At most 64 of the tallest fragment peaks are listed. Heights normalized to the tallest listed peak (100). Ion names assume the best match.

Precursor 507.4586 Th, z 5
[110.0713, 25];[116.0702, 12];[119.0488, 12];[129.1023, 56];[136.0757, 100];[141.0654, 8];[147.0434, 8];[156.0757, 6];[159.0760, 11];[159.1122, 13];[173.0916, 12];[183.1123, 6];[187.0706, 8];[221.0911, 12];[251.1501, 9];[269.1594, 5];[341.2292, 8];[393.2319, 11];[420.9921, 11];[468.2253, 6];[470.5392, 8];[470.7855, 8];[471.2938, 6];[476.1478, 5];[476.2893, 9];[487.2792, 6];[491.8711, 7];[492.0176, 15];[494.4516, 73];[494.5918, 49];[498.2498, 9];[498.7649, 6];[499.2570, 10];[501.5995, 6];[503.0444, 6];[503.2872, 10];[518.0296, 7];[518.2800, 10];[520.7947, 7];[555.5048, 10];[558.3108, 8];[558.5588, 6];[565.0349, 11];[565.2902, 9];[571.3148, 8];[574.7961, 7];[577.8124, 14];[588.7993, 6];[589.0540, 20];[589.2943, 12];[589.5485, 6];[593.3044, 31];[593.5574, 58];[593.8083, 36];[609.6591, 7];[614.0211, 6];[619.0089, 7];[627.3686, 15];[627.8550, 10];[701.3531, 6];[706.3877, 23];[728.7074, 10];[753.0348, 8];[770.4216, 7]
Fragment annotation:
  110.0713 imm(H)
  136.0757 imm(Y)
  221.0911 b2
  251.1501 y2-H2O
  269.1594 y2
  341.2292 y5 2+
  520.7947 y8 2+
  571.3148 y15 3+
  577.8124 y9 2+
  706.3877 y12 2+
  728.7074 y19 3+
  770.4216 y13 2+
Top hit: YGEDDKNATKGTVNTEEKRKHI
Match probability: 90%
Alternative assignments: nothing close
Mods: none; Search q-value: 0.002; Order not fixed by the main ion series: Y1-G2, D4-N7, A8-T9, G11-V13, T15-E17, K18-K20, H21-I22

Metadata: Organisms in this study: Escherichia coli and Homo sapiens. Recorded for this sample: strain: A549; material: cells. These peptides were analyzed without prior protease digestion. Spectra were recorded on Orbitrap Exploris 480 using HCD fragmentation.